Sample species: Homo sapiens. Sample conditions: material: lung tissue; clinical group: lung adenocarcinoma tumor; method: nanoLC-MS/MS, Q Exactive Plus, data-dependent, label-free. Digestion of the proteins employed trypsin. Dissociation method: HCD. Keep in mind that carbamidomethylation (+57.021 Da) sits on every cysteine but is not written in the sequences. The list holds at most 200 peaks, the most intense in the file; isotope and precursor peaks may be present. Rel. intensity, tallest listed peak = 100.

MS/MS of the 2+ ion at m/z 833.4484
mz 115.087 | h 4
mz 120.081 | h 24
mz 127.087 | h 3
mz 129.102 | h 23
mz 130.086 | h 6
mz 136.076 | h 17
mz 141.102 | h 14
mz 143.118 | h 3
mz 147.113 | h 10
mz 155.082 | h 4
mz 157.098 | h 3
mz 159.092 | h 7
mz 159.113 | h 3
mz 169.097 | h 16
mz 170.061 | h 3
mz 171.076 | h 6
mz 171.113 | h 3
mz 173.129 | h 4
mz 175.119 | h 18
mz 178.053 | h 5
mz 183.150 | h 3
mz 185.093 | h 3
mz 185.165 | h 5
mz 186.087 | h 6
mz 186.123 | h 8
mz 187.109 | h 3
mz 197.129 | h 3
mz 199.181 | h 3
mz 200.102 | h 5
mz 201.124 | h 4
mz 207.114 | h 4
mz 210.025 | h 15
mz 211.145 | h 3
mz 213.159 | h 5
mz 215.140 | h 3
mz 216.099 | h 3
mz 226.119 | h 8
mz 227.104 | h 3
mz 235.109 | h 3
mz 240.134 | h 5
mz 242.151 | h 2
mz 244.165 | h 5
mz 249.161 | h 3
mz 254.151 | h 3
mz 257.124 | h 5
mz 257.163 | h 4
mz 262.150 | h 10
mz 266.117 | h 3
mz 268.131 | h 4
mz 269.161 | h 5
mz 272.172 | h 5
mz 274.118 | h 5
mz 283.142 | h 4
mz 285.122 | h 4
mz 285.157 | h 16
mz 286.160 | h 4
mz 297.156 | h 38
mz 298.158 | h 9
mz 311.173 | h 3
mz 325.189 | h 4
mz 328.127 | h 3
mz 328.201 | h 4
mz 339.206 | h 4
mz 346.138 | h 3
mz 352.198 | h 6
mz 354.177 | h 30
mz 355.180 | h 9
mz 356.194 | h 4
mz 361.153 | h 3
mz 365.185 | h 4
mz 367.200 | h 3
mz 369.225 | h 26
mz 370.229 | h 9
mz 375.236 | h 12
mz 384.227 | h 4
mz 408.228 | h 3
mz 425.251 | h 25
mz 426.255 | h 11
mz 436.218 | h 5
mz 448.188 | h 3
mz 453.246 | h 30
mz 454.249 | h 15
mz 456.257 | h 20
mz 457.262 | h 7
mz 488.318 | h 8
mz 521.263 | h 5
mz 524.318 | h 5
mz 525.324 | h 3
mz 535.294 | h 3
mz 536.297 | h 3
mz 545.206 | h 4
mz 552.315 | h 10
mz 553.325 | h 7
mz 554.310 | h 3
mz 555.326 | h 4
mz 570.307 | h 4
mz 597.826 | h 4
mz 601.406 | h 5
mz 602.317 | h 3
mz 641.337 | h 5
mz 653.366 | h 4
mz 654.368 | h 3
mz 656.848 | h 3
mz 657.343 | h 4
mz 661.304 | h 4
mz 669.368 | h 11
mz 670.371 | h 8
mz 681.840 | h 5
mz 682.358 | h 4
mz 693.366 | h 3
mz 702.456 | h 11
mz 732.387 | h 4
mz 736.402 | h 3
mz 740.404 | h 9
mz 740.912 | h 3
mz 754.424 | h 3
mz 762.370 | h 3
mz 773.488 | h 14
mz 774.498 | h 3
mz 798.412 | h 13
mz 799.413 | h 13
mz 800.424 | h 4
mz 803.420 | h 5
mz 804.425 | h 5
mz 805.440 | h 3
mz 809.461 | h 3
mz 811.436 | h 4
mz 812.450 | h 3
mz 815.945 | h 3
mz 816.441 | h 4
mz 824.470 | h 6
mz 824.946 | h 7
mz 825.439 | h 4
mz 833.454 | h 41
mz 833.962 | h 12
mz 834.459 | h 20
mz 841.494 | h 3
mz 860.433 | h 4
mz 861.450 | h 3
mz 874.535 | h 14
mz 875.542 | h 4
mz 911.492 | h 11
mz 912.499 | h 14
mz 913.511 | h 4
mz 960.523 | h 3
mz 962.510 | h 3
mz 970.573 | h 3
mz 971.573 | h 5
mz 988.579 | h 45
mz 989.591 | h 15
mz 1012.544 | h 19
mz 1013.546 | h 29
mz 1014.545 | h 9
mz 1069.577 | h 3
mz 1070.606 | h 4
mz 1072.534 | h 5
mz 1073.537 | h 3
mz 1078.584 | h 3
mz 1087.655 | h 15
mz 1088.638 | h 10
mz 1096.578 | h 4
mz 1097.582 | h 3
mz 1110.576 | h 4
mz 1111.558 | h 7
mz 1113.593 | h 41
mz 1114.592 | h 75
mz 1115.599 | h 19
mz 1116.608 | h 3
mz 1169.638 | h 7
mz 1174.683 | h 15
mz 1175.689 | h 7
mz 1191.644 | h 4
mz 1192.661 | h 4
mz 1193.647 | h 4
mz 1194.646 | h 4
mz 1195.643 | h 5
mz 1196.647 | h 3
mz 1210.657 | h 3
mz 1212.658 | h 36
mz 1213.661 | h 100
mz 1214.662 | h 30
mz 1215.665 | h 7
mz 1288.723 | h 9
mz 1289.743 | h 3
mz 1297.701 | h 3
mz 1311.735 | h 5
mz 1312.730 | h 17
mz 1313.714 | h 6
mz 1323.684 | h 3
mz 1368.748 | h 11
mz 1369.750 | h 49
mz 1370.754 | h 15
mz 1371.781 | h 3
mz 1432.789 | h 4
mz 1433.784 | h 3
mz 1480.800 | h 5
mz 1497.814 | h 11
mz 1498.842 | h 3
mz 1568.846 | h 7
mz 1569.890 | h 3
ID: PAQGVVTTLENVSPPR selected as M+1 (fairly high, 90%)
Mods: none
Molecular formula: C72H121N21O24
Share of listed intensity explained: 53%
Backbone bonds with an ion: 14 of 15
Protein match: Fibronectin (FN1, P02751)
Position in protein: 1894-1909
Measured neutral mass: 1664.882 Da (M+1 peak)
Stretches of unproven order: P1-A2
Matched peaks: [(175.119, "y(1)"), (272.172, "y(2)"), (369.225, "y(3)"), (456.257, "y(4)"), (555.326, "y(5)"), (669.368, "y(6)"), (798.412, "y(7)"), (911.492, "y(8)"), (1012.544, "y(9)"), (1113.593, "y(10)"), (1212.658, "y(11)"), (1311.735, "y(12)"), (1368.748, "y(13)"), (169.097, "b(2)"), (297.156, "b(3)"), (354.177, "b(4)"), (453.246, "b(5)"), (552.315, "b(6)"), (653.366, "b(7)"), (1110.576, "b(11)"), (352.198, "y(3)-NH3"), (1194.646, "y(11)-H2O"), (1195.643, "y(11)-NH3"), (597.826, "y(11)-H2O^2"), (436.218, "b(5)-NH3"), (736.402, "b(8)-H2O"), (1191.644, "b(12)-H2O"), (141.102, "a(2)"), (269.161, "a(3)"), (425.251, "a(5)"), (524.318, "a(6)"), (257.124, "AQG internal"), (285.157, "QGV internal"), (356.194, "AQGV internal"), (384.227, "QGVV internal"), (286.160, "QGV internal 13C"), (298.158, "b(3) 13C"), (355.180, "b(4) 13C"), (370.229, "y(3) 13C"), (426.255, "a(5) 13C"), (454.249, "b(5) 13C"), (457.262, "y(4) 13C"), (525.324, "a(6) 13C"), (654.368, "b(7) 13C"), (670.371, "y(6) 13C"), (799.413, "y(7) 13C"), (912.499, "y(8) 13C"), (1013.546, "y(9) 13C"), (1014.545, "y(9) 13C2"), (1114.592, "y(10) 13C"), (1115.599, "y(10) 13C2"), (1116.608, "y(10) 13C3"), (1196.647, "y(11)-NH3 13C"), (1213.661, "y(11) 13C"), (1214.662, "y(11) 13C2"), (1215.665, "y(11) 13C3"), (1312.730, "y(12) 13C"), (1369.750, "y(13) 13C"), (1370.754, "y(13) 13C2")]